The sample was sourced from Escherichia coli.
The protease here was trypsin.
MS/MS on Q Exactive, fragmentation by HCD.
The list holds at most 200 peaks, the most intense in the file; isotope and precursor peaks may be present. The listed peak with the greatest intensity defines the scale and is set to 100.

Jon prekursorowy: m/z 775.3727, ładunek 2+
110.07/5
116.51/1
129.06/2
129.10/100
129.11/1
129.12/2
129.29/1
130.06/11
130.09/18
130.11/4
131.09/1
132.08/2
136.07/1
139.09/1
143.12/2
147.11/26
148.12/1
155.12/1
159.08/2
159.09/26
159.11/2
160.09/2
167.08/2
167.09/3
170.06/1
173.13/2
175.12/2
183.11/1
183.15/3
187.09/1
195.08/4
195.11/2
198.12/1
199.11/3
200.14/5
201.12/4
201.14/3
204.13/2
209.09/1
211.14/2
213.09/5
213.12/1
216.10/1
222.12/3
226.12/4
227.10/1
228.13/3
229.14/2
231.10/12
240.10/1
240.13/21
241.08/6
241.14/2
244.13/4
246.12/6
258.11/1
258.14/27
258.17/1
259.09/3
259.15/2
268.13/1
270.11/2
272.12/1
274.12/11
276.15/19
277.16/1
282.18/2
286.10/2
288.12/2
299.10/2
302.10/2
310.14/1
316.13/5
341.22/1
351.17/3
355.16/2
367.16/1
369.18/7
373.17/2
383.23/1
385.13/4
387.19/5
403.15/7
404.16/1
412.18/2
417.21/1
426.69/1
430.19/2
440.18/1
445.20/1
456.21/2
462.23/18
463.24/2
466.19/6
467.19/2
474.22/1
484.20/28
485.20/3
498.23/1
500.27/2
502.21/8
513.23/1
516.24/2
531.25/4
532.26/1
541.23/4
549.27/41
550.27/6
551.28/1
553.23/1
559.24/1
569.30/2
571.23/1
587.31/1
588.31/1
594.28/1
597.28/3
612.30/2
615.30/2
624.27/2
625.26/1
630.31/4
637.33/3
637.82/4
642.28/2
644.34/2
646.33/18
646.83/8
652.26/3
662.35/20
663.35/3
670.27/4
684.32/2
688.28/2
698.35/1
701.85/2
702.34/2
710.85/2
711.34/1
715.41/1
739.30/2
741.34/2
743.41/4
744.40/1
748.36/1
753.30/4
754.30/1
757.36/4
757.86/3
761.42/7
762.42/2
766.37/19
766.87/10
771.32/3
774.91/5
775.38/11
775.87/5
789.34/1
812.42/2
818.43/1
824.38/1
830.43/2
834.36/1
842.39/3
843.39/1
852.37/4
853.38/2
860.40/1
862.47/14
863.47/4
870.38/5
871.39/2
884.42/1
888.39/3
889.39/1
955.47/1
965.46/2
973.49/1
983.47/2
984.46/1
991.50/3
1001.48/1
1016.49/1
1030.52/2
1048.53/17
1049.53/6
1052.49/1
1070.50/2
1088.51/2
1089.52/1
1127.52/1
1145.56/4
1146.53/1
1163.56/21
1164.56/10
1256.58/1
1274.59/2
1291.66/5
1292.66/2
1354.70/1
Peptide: EEKDGETVISWEK, 99%
Calculated monoisotopic mass: 1548.7308 Da | Taxon: Escherichia coli | Precursor neutral mass: 1548.731 Da
Ions assigned:
  147.11 y1 +K
  276.15 y2 +E
  462.23 y3 +W
  549.27 y4 +S
  662.35 y5 +I
  761.42 y6 +V
  862.47 y7 +T
  1048.53 y9 +GE
  1163.56 y10 +D
  1291.66 y11 +K
  646.33 y11(2+)
  710.85 y12(2+) +E
  259.09 b2 +EE
  387.19 b3 +K
  502.21 b4 +D
  559.24 b5 +G
  688.28 b6 +E
  888.39 b8 +TV
  1001.48 b9 +I
  1088.51 b10 +S
  1274.59 b11 +W
  129.10 y1-H2O
  130.09 y1-NH3
  258.14 y2-H2O
  445.20 y3-NH3
  644.34 y5-H2O
  743.41 y6-H2O
  1030.52 y9-H2O
  1145.56 y10-H2O
  1146.53 y10-NH3
  637.33 y11-H2O(2+)
  637.82 y11-NH3(2+)
  701.85 y12-H2O(2+)
  702.34 y12-NH3(2+)
  241.08 b2-H2O
  369.18 b3-H2O
  484.20 b4-H2O
  541.23 b5-H2O
  670.27 b6-H2O
  771.32 b7-H2O
  870.38 b8-H2O
  983.47 b9-H2O
  1070.50 b10-H2O
  1256.58 b11-H2O
  231.10 a2
  474.22 a4
  860.40 a8
  973.49 a9
  766.37 precursor-H2O(2+)
  173.13 int. TV-CO
  183.11 int. TV-H2O
  201.12 int. TV
  244.13 int. KD
  246.12 int. SW-CO
  270.11 int. GET-H2O
  274.12 int. SW
  288.12 int. GET
  302.10 int. DGE
  316.13 int. WE
  355.16 int. EKD-H2O
  373.17 int. EKD
  430.19 int. EKDG
  516.24 int. ISWE
  159.09 immonium W
  131.09 y1-NH3 isotope
  148.12 y1 isotope
  160.09 immonium W isotope
  259.15 y2-H2O isotope
  277.16 y2 isotope
  463.24 y3 isotope
  485.20 b4-H2O isotope
  550.27 y4 isotope
  646.83 y11(2+) isotope
  663.35 y5 isotope
  762.42 y6 isotope
  766.87 precursor-H2O(2+) isotope
  863.47 y7 isotope
  871.39 b8-H2O isotope
  889.39 b8 isotope
  1049.53 y9 isotope
  1089.52 b10 isotope
  1164.56 y10 isotope
  1292.66 y11 isotope